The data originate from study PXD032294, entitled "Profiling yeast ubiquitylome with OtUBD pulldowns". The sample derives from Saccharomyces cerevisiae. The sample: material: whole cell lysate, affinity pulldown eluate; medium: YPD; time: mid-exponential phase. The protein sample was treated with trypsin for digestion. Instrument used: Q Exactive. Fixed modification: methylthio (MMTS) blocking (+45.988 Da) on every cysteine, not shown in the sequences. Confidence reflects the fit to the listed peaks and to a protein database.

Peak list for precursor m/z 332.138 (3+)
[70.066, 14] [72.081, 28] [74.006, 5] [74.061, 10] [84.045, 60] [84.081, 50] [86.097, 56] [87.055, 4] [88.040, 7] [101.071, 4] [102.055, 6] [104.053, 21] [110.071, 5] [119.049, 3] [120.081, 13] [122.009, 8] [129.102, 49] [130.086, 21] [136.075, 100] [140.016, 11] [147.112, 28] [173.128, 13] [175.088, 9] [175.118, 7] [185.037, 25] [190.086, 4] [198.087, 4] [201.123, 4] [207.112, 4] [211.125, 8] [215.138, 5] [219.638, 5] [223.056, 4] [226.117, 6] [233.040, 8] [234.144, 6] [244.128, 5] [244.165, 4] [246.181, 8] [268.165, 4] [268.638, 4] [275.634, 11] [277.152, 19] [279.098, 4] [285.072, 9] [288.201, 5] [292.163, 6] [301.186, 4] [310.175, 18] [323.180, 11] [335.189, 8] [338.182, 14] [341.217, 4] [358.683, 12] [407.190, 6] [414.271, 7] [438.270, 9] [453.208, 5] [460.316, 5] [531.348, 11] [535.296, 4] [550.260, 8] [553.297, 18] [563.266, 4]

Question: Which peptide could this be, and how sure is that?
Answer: {"ECYDKYK": 0.99}

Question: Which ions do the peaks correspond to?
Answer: 74.061 (y1++) | 84.045 (immonium E-H2O) | 84.081 (immonium K-NH3) | 88.040 (immonium D) | 102.055 (a1) | 129.102 (y1-H2O) | 130.086 (y1-NH3) | 136.075 (immonium Y) | 147.112 (y1) | 211.125 (y3-NH3++) | 219.638 (y3++) | 268.638 (y4-NH3++) | 277.152 (y4++) | 292.163 (y2-H2O) | 310.175 (y2) | 358.683 (y5++) | 407.190 (int(YDK)) | 438.270 (y3) | 553.297 (y4)